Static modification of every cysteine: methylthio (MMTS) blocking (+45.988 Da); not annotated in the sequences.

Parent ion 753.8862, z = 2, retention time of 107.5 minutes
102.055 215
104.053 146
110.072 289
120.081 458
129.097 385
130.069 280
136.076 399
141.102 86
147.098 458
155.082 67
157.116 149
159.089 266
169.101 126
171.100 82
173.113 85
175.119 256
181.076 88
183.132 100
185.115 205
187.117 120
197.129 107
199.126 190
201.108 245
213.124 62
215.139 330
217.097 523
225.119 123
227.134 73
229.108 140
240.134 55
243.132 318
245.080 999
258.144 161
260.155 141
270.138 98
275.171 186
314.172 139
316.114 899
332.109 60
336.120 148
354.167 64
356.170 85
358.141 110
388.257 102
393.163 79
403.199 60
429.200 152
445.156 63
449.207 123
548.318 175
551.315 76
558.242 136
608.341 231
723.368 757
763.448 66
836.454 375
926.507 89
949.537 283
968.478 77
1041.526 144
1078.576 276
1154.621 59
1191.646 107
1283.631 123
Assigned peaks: 245.080 b2+; 316.114 b3+; 723.368 y6+; 136.076 imm Y; 836.454 y7+; 949.537 y8+; 1078.576 y9+; 608.341 y5+; 102.055 imm E; 275.171 y2+; 258.144 y2-NH3+; 429.200 b4+; 336.120 int(N(deam)GY); 314.172 int(EAL); 558.242 b5+; 449.207 int(IN(deam)GY); 388.257 y3+; 551.315 y4+
Top hit: DEALELIN(deam)GYIQK
Confidence in the match: 0.99
Also possible: none
Mods: deamidation on N8; Formula: C67H107N15O24; Matched intensity: 43%; Bond coverage: 10 of 12; Protein: Peptidyl-prolyl cis-trans isomerase (PIN1, A0A8V0XE39); Position in protein: 115-127; Species: Gallus gallus; Residues the ladder does not order: D1-E2, Q12-K13

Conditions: Biological source: Gallus gallus. Experimental condition: strain: specific-pathogen-free White Leghorn; material: spleen; time: 4 days post-infection. Digest: trypsin. Instrument used: Q Exactive.